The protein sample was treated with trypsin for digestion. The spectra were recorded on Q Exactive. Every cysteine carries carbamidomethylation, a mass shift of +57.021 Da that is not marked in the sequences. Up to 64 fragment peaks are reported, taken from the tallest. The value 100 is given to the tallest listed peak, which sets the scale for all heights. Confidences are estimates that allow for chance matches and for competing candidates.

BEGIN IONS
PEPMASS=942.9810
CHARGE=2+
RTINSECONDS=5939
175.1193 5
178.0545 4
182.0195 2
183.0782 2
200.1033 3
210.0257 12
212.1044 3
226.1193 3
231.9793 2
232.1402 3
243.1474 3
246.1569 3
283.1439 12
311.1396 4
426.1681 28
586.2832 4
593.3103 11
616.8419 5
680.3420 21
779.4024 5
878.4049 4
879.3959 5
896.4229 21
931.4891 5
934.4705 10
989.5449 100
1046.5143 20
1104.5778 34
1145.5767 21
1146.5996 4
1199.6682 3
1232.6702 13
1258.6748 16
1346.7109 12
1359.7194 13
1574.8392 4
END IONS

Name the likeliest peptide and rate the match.
FYDLNKDPIVSPYTGR - 99%

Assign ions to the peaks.
989.5449 [y9]; 1104.5778 [y10]; 426.1681 [b3]; 896.4229 [b7]; 680.3420 [y6]; 1232.6702 [y11]; 283.1439 [a2]; 1346.7109 [y12]; 593.3103 [y5]; 934.4705 [precursor-NH3++]; 879.3959 [b7-NH3]; 779.4024 [y7]; 175.1193 [y1]; 616.8419 [y11++]; 311.1396 [b2]; 878.4049 [b7-H2O]; 1574.8392 [y14]; 243.1474 [internal NK]; 232.1402 [y2]

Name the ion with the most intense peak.
At m/z 989.5449 the ion is y9, which denotes the last 9 residues (PIVSPYTGR), charge 1+.

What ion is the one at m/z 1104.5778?
The ion y10 gives the peak at m/z 1104.5778; it corresponds to the last 10 residues (DPIVSPYTGR), charge 1+.